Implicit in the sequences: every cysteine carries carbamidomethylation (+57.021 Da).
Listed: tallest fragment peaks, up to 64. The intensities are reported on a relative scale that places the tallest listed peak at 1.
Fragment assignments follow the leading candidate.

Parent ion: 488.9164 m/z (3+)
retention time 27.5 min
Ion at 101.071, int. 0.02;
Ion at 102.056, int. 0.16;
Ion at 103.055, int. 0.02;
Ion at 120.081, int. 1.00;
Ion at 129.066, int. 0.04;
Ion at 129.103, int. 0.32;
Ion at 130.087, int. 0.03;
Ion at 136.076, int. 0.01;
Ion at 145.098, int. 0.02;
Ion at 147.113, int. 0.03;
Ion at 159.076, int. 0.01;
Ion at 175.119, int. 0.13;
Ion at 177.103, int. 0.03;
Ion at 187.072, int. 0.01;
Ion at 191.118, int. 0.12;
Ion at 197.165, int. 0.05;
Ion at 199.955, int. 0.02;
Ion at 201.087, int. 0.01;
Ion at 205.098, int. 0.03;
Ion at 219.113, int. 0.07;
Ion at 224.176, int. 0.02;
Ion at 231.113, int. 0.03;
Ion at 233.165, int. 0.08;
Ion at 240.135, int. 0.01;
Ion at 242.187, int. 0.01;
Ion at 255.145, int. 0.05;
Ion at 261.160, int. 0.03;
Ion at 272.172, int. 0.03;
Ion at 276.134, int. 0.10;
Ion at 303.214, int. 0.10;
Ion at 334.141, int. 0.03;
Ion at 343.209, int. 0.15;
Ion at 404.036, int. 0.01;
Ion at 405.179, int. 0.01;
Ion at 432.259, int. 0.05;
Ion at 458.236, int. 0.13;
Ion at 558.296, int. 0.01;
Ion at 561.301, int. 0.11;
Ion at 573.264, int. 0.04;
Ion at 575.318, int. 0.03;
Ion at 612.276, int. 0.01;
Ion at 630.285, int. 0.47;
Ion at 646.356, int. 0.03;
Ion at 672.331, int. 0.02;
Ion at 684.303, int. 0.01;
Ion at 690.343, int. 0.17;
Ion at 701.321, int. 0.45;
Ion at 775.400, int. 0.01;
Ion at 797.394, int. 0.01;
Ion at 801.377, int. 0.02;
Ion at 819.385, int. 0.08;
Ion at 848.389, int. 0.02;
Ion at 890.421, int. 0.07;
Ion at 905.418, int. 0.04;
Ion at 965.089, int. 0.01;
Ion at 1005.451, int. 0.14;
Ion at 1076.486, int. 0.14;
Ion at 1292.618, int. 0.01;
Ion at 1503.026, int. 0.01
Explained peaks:
175.119,y_1
303.214,y_2
432.259,y_3
561.301,y_4
690.343,y_5
819.385,y_6
890.421,y_7
1005.451,y_8
1076.486,y_9
612.276,y_10^2
242.187,b_2
575.318,b_5
646.356,b_6
775.400,b_7
672.331,y_5-H2O
801.377,y_6-H2O
224.176,b_2-H2O
558.296,b_5-NH3
159.076,internal-AD-CO
187.072,internal-AD
191.118,internal-FA-CO
201.087,internal-AE
219.113,internal-FA
233.165,internal-LF-CO
261.160,internal-LF
334.141,internal-FAD
405.179,internal-FADA
102.056,E immonium
120.081,F immonium
ID: KLFADAEEEEKR
Match probability: 99%
Molecular formula: C63H101N17O23; Precursor error: +1.2 ppm; Intensity explained: 55%; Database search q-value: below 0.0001; Protein match: Vesicle-fusing ATPase (G4VMW9); Location: 304-315; Protein's organism: Schistosoma mansoni

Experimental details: The analysed material came from Schistosoma mansoni. Conditions of this sample: material: esophageal fragment; time: adult, 45 days after mouse infection. The enzyme used for digestion was trypsin.